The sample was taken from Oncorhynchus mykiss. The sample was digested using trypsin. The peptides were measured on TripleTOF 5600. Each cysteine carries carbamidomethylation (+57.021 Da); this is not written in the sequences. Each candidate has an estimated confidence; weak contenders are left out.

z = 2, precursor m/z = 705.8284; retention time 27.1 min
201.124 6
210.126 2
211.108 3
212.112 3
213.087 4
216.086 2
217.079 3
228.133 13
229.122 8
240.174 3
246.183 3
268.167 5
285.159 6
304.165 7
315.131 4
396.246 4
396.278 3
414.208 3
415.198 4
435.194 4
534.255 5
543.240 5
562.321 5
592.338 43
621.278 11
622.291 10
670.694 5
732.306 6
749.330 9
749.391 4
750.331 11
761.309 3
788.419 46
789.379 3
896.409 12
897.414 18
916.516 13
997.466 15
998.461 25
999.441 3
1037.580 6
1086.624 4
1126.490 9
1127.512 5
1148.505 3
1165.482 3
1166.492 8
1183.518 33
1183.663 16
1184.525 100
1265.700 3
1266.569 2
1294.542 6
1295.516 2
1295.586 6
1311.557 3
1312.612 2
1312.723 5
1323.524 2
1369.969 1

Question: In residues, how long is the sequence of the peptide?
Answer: Its length is 12 residues.

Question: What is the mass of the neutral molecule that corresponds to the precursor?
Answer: Neutral mass = 2 × (m/z − 1.00728) = 1409.642 Da.

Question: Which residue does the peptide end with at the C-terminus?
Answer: Arginine [R].

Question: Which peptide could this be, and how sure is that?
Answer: VQGETFQSTEER
Probability: 0.99
Alternatives: none in contention

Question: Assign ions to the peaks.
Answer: b_2-H2O (210.126), b_2-NH3 (211.108), b_2 (228.133), b_3 (285.159), y_2 (304.165), internal-QGE (315.131), y_3-H2O (415.198), y_4 (534.255), y_5 (621.278), y_6-NH3 (732.306), y_6 (749.330), y_7 (896.409), y_8 (997.466), y_9 (1126.490), y_10-NH3 (1166.492), y_10 (1183.518), y_11-NH3 (1294.542), y_11 (1311.557)

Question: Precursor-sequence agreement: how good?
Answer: theoretical_mz=705.8284; error=0.0 ppm.

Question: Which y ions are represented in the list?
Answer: y2, y4, y5, y6, y7, y8, y9, y10 and y11.

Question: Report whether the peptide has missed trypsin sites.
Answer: Zero missed sites.

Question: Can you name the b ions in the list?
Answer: b2 and b3.